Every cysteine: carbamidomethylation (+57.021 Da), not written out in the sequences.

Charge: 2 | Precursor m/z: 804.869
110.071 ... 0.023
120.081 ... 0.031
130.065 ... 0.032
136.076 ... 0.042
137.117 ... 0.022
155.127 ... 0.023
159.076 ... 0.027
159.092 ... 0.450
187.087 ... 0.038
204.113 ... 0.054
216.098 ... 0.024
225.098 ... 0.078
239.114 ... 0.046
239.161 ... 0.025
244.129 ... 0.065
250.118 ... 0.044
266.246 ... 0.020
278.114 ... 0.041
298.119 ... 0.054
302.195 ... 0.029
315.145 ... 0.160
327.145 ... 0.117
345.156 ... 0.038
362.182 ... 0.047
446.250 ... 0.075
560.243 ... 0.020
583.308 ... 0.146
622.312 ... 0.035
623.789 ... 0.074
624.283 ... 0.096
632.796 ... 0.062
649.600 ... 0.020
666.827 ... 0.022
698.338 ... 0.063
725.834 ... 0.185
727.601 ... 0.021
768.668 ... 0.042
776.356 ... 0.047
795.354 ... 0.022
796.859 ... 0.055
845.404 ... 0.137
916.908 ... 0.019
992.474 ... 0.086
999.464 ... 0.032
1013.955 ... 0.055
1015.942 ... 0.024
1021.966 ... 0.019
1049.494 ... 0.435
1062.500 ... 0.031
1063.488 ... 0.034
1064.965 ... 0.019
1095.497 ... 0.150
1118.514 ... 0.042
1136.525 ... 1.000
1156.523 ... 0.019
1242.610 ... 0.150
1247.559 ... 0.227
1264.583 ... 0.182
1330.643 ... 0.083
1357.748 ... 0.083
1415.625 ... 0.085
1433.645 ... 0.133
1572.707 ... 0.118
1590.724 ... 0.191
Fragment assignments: 1136.525 = y10, 159.092 = W immonium, 1049.494 = y9, 1247.559 = y11-17, 725.834 = y12^2+, 1264.583 = y11, 315.145 = internal-WQ, 583.308 = y5, 845.404 = y7, 1433.645 = y12-17, 327.145 = b3-18, 624.283 = y11-17^2+, 992.474 = y8, 446.250 = y4, 623.789 = y11-18^2+, 698.338 = y6, 632.796 = y11^2+, 776.356 = y13^2+, 1118.514 = y10-18, 345.156 = b3, 120.081 = F immonium, 302.195 = y2, 159.076 = b2, 216.098 = internal-QS, 110.071 = H immonium, 155.127 = y1, 137.117 = y1-18, 560.243 = b5
Peptide: GTWQSGFFDHGSFK[Label:13C(6)15N(2)] (very high)
Chemical formula: C69[13C]6H97N17[15N]2O21
Theoretical neutral mass: 1607.7248 Da
Intensity explained: 67%
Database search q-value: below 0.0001
Species: Homo sapiens
Neutral mass: 1607.723 Da

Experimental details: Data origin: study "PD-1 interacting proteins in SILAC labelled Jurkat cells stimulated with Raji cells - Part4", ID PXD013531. organism=Homo sapiens. Jurkat-PD-1-OST cells mixed with SILAC heavy (Lys8/Arg10) Raji cells plus SEE, lysed in n-dodecyl-β-maltoside, Strep-Tactin affinity purification, trypsin digestion; Orbitrap Fusion Lumos HCD data-dependent acquisition. Experimental condition: strain: Jurkat T cells with heavy-labelled Raji B cells; material: PD-1-OST affinity-purified complexes from cell lysate; extract: Strep-Tactin affinity purification. Protein cleavage by trypsin. The experiment used Orbitrap Fusion Lumos as its mass spectrometer. The software merged each recognised isotope cluster into one peak at charge 1.